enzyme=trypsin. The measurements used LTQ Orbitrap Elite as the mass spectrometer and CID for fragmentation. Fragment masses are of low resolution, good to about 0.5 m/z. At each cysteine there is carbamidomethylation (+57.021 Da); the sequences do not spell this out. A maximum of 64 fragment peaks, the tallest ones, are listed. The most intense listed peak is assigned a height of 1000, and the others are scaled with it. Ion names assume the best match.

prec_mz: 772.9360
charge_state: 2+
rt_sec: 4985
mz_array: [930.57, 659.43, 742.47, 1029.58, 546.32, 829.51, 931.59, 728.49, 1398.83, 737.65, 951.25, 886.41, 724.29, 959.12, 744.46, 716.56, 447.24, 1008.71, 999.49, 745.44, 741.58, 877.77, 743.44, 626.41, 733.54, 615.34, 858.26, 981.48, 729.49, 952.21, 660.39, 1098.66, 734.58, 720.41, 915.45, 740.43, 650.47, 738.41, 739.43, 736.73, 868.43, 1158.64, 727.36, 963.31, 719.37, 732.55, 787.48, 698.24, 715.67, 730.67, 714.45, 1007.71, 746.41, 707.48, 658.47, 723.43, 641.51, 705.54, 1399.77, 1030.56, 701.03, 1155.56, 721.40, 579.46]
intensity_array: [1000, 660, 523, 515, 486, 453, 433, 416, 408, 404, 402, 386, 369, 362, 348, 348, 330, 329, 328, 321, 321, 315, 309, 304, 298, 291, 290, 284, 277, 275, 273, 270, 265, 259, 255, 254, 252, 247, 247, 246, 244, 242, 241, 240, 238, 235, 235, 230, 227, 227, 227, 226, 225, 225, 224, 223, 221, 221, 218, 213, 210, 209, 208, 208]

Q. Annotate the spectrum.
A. 447.24 -> y5, 546.32 -> y6, 659.43 -> y7, 829.51 -> y9, 930.57 -> y10, 1029.58 -> y11, 1158.64 -> y12, 715.67 -> y15 2+, 615.34 -> b6, 787.48 -> b8, 886.41 -> b9, 999.49 -> b10, 1098.66 -> b11, 1155.56 -> b12, 1398.83 -> b15, 740.43 -> y8-H2O, 698.24 -> b7-H2O, 868.43 -> b9-H2O, 981.48 -> b10-H2O, 660.39 -> y7 13C, 931.59 -> y10 13C, 1030.56 -> y11 13C, 1399.77 -> b15 13C

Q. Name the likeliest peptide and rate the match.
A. DLGTEVTAVLVGSGVK
Assignment confidence: 90%